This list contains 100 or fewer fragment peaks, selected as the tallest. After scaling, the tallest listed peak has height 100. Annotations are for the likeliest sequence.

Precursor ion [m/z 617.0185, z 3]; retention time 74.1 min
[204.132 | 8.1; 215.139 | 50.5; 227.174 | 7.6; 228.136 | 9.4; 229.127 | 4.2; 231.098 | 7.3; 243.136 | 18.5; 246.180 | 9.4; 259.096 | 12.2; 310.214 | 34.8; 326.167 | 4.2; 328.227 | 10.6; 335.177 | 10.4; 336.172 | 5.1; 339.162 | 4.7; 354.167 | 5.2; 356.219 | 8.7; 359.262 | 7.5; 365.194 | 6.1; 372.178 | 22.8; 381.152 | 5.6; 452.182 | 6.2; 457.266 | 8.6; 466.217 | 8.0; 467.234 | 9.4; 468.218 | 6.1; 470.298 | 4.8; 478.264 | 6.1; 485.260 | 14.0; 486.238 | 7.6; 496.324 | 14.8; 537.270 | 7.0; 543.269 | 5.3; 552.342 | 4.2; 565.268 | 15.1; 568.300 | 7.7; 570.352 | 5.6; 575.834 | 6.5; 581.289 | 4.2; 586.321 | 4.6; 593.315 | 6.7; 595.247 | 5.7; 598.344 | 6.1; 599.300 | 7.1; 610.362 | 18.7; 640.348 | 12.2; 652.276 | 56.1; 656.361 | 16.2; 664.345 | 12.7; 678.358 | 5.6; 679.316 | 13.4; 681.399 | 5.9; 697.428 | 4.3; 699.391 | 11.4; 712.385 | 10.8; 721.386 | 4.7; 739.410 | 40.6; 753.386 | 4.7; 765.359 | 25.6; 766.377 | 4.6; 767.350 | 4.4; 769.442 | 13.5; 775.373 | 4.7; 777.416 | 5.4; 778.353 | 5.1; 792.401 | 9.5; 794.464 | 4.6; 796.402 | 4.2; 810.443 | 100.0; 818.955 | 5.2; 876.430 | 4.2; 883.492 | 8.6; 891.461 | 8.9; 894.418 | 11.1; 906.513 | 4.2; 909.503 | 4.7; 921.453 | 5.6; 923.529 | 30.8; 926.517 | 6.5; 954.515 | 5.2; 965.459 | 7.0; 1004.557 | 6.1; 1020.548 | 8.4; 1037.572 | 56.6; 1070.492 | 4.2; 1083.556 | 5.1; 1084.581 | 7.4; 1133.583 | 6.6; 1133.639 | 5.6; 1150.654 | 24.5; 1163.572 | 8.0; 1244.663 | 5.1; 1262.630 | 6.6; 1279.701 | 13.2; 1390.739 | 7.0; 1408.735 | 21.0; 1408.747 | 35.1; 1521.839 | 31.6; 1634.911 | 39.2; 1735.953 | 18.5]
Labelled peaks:
- y2 +VK, 246.180
- y3 +L, 359.262
- y4 +H, 496.324
- y5 +N, 610.362
- y6 +E, 739.410
- y7 +A, 810.443
- y8 +L, 923.529
- y9 +N, 1037.572
- y10 +L, 1150.654
- y10++, 575.834
- y11 +E, 1279.701
- y11++, 640.348
- y12 +E, 1408.747
- y13 +L, 1521.839
- y14 +L, 1634.911
- y15 +T, 1735.953
- b2 +LT, 215.139
- b3 +L, 328.227
- b5 +LE, 570.352
- b6 +E, 699.391
- b8 +LN, 926.517
- y8-NH3, 906.513
- y9-NH3, 1020.548
- y10-NH3, 1133.639
- y12-H2O, 1390.739
- b3-H2O, 310.214
- b5-H2O, 552.342
- b7-H2O, 794.464
- b8-NH3, 909.503
- int. LL, 227.174
- int. LN, 228.136
- int. LEE-H2O, 354.167
- int. LLE, 356.219
- int. NHL, 365.194
- int. LEE, 372.178
- int. ENH, 381.152
- int. TLLE, 457.266
- int. LLEE, 485.260
Top hit: LTLLEELNLAENHLVK
Posterior probability: 99%
Theoretical neutral mass: 1848.0357 Da | Error: -1.1 ppm | Matched intensity: 57% | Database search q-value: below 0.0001 | Precursor neutral mass: 1848.034 Da | Residues whose order the peaks leave open: V15-K16

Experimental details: Biological source: Oncorhynchus mykiss. Sample details: material: posterior intestinal mucosa; treatment: mock exposure (sterile tryptic soya broth); time: 3 days post exposure; extract: FASP tryptic digest. Cleavage enzyme: trypsin. The spectra were recorded on TripleTOF 5600.